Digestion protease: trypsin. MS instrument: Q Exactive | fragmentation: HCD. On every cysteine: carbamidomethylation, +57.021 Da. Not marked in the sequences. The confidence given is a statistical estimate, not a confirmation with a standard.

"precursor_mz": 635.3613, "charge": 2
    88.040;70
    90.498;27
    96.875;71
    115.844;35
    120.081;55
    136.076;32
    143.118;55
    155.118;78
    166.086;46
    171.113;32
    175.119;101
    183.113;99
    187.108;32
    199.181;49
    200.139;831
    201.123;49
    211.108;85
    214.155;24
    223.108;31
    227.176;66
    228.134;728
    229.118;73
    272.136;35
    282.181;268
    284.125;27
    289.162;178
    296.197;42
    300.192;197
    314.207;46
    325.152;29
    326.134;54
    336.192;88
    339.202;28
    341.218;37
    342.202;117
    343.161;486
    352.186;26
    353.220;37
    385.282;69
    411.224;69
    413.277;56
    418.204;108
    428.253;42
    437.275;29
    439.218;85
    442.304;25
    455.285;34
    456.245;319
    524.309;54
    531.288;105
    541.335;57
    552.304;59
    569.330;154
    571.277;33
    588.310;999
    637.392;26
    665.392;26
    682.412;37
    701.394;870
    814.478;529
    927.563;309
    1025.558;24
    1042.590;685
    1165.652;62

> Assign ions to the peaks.
y(1) +R (175.12) | y(2) +N (289.16) | y(3) +E (418.20) | y(4) +L (531.29) | y(5) +G (588.31) | y(6) +L (701.39) | y(7) +L (814.48) | y(8) +L (927.56) | y(9) +D (1042.59) | b(2) +NL (228.13) | b(3) +D (343.16) | b(4) +L (456.25) | b(5) +L (569.33) | b(6) +L (682.41) | y(2)-NH3 (272.14) | y(9)-NH3 (1025.56) | b(2)-NH3 (211.11) | b(3)-H2O (325.15) | b(3)-NH3 (326.13) | b(4)-NH3 (439.22) | b(5)-NH3 (552.30) | b(6)-NH3 (665.39) | a(2) (200.14) | a(4) (428.25) | a(5) (541.34) | internal-LG-CO (143.12) | internal-LG (171.11) | internal-LL-CO (199.18) | internal-LD-CO (201.12) | internal-LL (227.18) | internal-LD (229.12) | internal-LDL (342.20) | internal-LDLL (455.29) | imm(D) (88.04)

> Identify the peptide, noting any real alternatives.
{"NLDLLLGLENR": "near certain, 99%"}